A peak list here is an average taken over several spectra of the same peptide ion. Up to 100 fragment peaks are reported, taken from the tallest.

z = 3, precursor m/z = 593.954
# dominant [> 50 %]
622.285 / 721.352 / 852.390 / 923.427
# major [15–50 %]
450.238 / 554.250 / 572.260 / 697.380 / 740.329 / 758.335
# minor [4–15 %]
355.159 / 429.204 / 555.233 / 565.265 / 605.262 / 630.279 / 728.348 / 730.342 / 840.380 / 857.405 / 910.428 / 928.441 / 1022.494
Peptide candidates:
#1 QATAAEWVAMVGDFQR | near certain
PTMs: none
Elemental formula: C78H118N22O24S
Theoretical neutral mass: 1778.8410 Da
Explained intensity: 89%
Order not shown by the fragments: Q1-E6, F14-R16
Ion assignments: y5 at 622.285, y6 at 721.352, y8 at 923.427, y7 at 852.390, b7 at 758.335, b6 at 572.260, y3 at 450.238, b6-H2O at 554.250, b6-NH3 at 555.233, y4 at 565.265, b9 at 928.441, b8 at 857.405, a7 at 730.342, b9-H2O at 910.428, y9 at 1022.494, b4-NH3 at 355.159, y5-NH3 at 605.262, b8-NH3 at 840.380

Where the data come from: The specimen is from Zea mays. Precursor fragmentation: CID.